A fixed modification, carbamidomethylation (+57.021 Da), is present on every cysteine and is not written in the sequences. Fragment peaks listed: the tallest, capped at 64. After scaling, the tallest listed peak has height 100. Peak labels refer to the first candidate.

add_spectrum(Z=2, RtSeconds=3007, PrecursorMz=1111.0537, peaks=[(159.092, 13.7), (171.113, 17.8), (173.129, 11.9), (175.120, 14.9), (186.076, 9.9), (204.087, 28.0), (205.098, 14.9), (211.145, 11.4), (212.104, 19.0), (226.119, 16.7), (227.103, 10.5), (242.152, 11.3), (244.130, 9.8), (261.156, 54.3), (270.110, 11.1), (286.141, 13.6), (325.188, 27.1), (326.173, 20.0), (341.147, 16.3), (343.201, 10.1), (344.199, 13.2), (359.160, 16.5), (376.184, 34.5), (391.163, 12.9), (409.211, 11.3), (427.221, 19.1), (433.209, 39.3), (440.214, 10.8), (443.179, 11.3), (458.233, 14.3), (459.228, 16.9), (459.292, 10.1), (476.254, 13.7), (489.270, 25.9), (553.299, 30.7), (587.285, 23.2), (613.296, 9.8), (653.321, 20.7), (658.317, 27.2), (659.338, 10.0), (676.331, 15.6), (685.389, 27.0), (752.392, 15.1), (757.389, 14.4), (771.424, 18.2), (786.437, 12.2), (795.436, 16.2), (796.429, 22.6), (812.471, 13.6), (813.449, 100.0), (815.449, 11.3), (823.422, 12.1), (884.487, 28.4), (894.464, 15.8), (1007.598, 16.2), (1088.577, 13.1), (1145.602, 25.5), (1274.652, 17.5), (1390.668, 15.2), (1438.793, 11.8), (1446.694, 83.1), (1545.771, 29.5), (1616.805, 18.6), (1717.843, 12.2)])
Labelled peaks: 171.11 -> internal-GL, 205.10 -> b2, 212.10 -> internal-PN, 244.13 -> y2-NH3, 261.16 -> y2, 286.14 -> internal-GLD, 325.19 -> internal-PNI, 343.20 -> internal-ATAV, 359.16 -> y3-NH3, 376.18 -> y3, 391.16 -> internal-EGGF, 433.21 -> b4, 489.27 -> y4, 553.30 -> internal-PNILN[Deamidated], 587.29 -> b6-H2O, 658.32 -> b7-H2O, 676.33 -> b7, 757.39 -> b8-H2O, 796.43 -> y7-NH3, 813.45 -> y7, 884.49 -> y8, 1088.58 -> y10, 1145.60 -> y11, 1274.65 -> y12, 1446.69 -> y14, 1545.77 -> y15, 1616.81 -> y16, 1717.84 -> y17
Best match: FGLDATAVGDEGGFAPNILN[Deamidated]NK [fairly confident]
Modifications: deamidation on N20; Calculated mass: 2220.0699 Da; Error: +10.3 ppm; Matched intensity: 59%; Bonds covered: 14 of 21; Source protein: Enolase (HERILL_LOCUS8587, A0A7R8URN8); Residues: 200-221; Residues whose order the peaks leave open: F1-G2, L3-D4, G9-D10, G13-F14, P16-I18, N21-K22

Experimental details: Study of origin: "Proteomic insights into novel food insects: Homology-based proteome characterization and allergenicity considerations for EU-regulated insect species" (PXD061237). The sample: material: dried whole insect powder. Protease for the digest: trypsin. Spectra from Q Exactive HF.